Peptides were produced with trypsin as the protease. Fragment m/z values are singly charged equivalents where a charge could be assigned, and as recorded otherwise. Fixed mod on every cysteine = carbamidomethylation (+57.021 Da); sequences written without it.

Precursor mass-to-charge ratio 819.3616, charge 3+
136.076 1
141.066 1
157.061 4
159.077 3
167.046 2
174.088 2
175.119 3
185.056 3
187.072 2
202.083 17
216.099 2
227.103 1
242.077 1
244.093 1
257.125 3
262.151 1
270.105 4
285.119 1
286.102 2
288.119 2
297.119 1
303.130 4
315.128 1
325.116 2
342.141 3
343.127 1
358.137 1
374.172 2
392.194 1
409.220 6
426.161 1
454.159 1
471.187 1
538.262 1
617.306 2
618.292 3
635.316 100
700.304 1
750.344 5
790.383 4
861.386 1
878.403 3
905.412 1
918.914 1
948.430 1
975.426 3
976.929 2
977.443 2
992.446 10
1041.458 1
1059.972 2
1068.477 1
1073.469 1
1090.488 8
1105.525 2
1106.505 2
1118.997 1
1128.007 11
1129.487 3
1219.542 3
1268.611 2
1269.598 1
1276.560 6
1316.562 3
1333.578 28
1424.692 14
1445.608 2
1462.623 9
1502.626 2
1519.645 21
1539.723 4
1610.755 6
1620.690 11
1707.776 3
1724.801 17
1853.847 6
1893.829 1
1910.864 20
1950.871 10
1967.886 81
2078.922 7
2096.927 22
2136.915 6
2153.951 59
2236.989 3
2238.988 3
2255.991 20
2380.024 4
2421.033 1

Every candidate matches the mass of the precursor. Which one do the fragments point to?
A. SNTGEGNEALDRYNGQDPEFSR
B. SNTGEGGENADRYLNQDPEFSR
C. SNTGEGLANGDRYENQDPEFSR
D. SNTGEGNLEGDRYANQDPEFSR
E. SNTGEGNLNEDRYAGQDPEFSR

B; SNTGEGGENADRYLNQDPEFSR.

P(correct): 0.99
Ions assigned:
imm. Y: 136.076
internal-TG-H2O: 141.066
internal-TG: 159.077
a2: 174.088
y1: 175.119
b2-NH3: 185.056
internal-GE: 187.072
b2: 202.083
internal-NT: 216.099
internal-PE: 227.103
internal-EN: 244.093
y2: 262.151
b3-H2O: 285.119
b3-NH3: 286.102
internal-TGE: 288.119
internal-ENA-H2O: 297.119
b3: 303.130
internal-ENA: 315.128
b4-H2O: 342.141
b4-NH3: 343.127
internal-NQD: 358.137
internal-PEF: 374.172
y3-NH3: 392.194
y3: 409.220
b5-H2O: 471.187
y4: 538.262
y5-H2O: 617.306
y5-NH3: 618.292
y5: 635.316
y6: 750.344
y7: 878.403
y15-NH3++: 918.914
y8-NH3: 975.426
y8: 992.446
y19-H2O++: 1068.477
y9: 1105.525
y20-H2O++: 1118.997
y20++: 1128.007
y11: 1424.692
y12: 1539.723
y13: 1610.755
y14-NH3: 1707.776
y14: 1724.801
y15: 1853.847
y16-NH3: 1893.829
y16: 1910.864
y17-NH3: 1950.871
y17: 1967.886
y18-H2O: 2078.922
y18: 2096.927
y19-NH3: 2136.915
y19: 2153.951
y20-H2O: 2236.989